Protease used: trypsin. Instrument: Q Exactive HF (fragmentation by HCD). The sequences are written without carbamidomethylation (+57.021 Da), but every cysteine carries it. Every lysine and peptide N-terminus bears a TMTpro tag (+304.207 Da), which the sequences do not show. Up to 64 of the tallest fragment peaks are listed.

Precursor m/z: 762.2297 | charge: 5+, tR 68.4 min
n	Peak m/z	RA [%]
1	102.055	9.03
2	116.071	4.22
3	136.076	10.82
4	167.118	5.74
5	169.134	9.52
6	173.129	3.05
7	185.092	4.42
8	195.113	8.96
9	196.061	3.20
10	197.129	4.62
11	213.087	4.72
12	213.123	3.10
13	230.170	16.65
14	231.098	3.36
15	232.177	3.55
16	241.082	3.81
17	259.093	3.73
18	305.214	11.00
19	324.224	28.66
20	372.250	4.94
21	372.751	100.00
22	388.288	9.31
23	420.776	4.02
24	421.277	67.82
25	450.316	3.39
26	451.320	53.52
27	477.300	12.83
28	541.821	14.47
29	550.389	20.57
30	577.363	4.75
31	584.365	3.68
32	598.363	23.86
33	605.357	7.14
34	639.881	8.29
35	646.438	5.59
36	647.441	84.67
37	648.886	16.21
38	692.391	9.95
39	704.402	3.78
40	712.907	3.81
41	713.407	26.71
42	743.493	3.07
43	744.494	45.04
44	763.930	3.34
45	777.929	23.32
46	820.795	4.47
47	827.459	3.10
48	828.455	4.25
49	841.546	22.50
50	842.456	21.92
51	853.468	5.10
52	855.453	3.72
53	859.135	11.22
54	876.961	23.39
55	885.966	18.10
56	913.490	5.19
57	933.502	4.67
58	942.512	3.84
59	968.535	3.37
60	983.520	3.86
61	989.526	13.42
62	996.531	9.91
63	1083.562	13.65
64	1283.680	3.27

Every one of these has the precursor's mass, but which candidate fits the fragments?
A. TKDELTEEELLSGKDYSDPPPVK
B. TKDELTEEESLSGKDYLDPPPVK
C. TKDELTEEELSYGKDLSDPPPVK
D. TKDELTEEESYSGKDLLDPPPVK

(B)

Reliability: 0.99
Assignments: 451.320: y_1; 550.389: y_2; 647.441: y_3; 324.224: y_3(2+); 744.494: y_4; 372.751: y_4(2+); 841.546: y_5; 421.277: y_5(2+); 477.300: b_3(2+); 541.821: b_4(2+); 598.363: b_5(2+); 648.886: b_6(2+); 713.407: b_7(2+); 777.929: b_8(2+); 842.456: b_9(2+); 885.966: b_10(2+); 942.512: b_11(2+); 820.795: b_14(3+); 859.135: b_15(3+); 913.490: b_16(3+); 989.526: b_18(3+); 639.881: b_6-18(2+); 704.402: b_7-18(2+); 876.961: b_10-18(2+); 933.502: b_11-18(2+); 167.118: internal PP-28; 169.134: internal PV-28; 185.092: internal DP-28; 195.113: internal PP; 197.129: internal PV; 213.087: internal DP; 231.098: internal TE; 241.082: internal EE-18; 259.093: internal EE; 577.363: internal SGK; 605.357: internal GKD; 692.391: internal SGKD; 102.055: immonium E; 136.076: immonium Y; 305.214: tag ion